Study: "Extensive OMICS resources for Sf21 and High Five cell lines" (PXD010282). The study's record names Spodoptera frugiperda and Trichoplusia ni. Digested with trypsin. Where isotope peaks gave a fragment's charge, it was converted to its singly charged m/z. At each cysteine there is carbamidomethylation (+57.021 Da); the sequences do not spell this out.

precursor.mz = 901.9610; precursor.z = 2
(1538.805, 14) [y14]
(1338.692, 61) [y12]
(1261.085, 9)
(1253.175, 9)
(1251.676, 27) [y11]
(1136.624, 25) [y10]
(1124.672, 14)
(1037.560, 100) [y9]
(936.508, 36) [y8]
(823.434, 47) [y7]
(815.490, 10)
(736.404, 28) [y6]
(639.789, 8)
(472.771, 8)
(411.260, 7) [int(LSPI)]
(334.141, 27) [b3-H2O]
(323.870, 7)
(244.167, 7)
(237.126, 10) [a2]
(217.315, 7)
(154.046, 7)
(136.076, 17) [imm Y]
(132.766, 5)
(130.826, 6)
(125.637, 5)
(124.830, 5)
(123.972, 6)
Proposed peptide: YTSLSDVTLSPIYTSR, confident, 99%
PTMs: none; Elemental formula: C80H127N19O28; Precursor error: -1.3 ppm; Cleavages seen: 8 of 15; Protein's organism: Trichoplusia ni; Order not shown by the fragments: Y1-T2, S3-L4, P11-R16